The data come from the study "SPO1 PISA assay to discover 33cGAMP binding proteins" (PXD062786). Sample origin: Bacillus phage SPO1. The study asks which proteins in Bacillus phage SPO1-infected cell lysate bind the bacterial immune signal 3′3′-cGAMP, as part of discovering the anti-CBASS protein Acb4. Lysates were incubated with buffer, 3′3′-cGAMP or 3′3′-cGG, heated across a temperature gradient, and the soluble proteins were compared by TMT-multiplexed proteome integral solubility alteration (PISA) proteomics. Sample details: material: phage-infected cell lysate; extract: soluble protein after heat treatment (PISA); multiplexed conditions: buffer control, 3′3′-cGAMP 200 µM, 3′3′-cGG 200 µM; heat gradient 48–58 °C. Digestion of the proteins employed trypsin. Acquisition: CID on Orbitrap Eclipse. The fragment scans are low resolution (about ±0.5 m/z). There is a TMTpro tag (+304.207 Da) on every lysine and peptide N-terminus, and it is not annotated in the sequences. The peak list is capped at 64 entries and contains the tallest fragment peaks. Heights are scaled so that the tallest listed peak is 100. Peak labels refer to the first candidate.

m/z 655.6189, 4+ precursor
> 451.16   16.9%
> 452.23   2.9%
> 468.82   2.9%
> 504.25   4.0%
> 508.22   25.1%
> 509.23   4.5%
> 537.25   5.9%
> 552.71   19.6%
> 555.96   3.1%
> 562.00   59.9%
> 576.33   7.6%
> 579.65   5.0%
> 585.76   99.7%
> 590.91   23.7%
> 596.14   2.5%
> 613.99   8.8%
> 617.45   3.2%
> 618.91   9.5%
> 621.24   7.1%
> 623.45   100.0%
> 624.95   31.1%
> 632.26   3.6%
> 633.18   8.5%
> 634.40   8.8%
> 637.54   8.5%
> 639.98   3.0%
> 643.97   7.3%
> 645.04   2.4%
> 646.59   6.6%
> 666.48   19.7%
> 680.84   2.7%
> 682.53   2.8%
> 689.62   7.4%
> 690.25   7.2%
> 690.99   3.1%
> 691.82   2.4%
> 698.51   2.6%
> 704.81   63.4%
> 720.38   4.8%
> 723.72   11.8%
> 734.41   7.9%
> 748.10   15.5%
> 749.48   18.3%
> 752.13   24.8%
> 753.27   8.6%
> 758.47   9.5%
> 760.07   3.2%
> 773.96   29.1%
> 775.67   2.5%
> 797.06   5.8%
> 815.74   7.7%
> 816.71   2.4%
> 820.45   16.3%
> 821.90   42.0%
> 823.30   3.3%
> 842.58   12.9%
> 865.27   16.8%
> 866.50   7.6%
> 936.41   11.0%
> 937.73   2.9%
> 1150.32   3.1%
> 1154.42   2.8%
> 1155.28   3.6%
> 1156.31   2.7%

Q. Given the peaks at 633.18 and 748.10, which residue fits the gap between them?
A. gap=114.92; residue=aspartate (D); residue mass=115.03

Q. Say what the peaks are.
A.
451.16 y1
508.22 y2
752.13 y4
865.27 y5
936.41 y6
621.24 y9(2+)
624.95 y12(3+)
633.18 b3
748.10 b4
590.91 b5(2+)
773.96 b9(2+)
842.58 b10(2+)
562.00 b10(3+)
585.76 b11(3+)
666.48 b13(3+)
704.81 b14(3+)
723.72 b15(3+)
623.45 y3 or b12(3+)
452.23 y1 isotope
509.23 y2 isotope
753.27 y4 isotope

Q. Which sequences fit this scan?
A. VNDDKPTPAHALEDGK 0.99

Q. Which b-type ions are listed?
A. b3, b4, b5, b9, b10, b11, b13, b14 and b15.